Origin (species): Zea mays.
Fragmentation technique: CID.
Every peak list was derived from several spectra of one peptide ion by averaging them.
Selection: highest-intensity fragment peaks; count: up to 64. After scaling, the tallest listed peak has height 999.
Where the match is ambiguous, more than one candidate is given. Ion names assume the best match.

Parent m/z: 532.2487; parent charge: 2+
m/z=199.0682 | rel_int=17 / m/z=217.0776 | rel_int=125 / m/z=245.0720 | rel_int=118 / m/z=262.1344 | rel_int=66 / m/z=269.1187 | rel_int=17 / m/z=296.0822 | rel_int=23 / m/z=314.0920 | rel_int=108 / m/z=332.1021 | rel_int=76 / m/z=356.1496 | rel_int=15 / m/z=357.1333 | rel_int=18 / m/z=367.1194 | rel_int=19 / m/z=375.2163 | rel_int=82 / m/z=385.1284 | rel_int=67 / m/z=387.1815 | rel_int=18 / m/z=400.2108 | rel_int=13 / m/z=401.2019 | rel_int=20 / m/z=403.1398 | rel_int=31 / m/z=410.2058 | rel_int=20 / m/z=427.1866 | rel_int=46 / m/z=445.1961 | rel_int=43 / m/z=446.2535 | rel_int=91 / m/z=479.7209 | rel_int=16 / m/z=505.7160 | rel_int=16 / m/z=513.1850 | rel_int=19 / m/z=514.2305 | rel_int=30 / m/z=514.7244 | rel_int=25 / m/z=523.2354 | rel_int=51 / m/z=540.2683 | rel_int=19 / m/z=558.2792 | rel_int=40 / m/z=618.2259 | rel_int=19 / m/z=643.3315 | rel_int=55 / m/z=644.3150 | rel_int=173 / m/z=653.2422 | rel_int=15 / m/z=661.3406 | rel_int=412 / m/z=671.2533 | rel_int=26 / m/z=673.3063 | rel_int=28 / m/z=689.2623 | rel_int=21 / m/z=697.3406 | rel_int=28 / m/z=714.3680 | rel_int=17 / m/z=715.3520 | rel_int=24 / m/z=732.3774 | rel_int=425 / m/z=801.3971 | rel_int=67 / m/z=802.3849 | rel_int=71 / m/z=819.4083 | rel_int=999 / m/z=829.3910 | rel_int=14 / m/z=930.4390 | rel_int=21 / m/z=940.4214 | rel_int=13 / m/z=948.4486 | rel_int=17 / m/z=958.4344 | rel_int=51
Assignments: 262.1344: y2 +DK, 375.2163: y3 +I, 446.2535: y4 +A, 661.3406: y6 +QS, 732.3774: y7 +A, 819.4083: y8 +S, 410.2058: y8++, 948.4486: y9 +E, 245.0720: b2 +DE, 332.1021: b3 +S, 403.1398: b4 +A, 618.2259: b6 +QS, 689.2623: b7 +A, 643.3315: y6-H2O, 644.3150: y6-NH3, 714.3680: y7-H2O, 715.3520: y7-NH3, 801.3971: y8-H2O, 802.3849: y8-NH3, 401.2019: y8-H2O++, 930.4390: y9-H2O, 314.0920: b3-H2O, 385.1284: b4-H2O, 513.1850: b5-H2O, 671.2533: b7-H2O, 217.0776: a2, 523.2354: parent-H2O++, 387.1815: SAID internal, 400.2108: QSAI internal
Call: DESAQSAIDK
Match confidence: confident, 99%
PTMs: none
Elemental formula: C42H70N12O20
Intensity explained: 87%
Backbone bonds with an ion: 7 of 9